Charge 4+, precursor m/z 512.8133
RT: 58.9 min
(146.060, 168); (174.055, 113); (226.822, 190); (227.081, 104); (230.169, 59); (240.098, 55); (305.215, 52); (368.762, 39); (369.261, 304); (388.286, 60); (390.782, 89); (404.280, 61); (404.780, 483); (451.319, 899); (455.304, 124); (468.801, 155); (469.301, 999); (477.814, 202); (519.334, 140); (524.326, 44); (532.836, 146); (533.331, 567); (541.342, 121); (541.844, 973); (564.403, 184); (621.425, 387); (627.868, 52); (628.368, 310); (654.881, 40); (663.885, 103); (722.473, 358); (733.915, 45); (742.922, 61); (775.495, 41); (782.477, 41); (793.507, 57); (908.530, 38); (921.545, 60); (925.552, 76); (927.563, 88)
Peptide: [TMTpro]-K[TMTpro]AEQW[Trp->Kynurenin]ATGLK[TMTpro]
Estimated confidence: 90%
Mods: a TMTpro tag on the N-terminus, a TMTpro tag on K1, oxidation to kynurenine on W5 and a TMTpro tag on K10
Molecular formula: C74[13C]21H157N17[15N]6O25
Precursor mass error: -0.3 ppm
Residues whose order the peaks leave open: none
Peak labels: 451.319 y1 | 564.403 y2 | 621.425 y3 | 722.473 y4 | 793.507 y5 | 369.261 b1 2+ | 404.780 b2 2+ | 469.301 b3 2+ | 533.331 b4 2+ | 628.368 b5 2+ | 663.885 b6 2+ | 742.922 b8 2+ | 775.495 y5-H2O | 524.326 b4-H2O 2+ | 654.881 b6-H2O 2+ | 733.915 b8-H2O 2+ | 305.215 intact tag

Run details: The digesting enzyme was trypsin. Acquired on Orbitrap Fusion Lumos.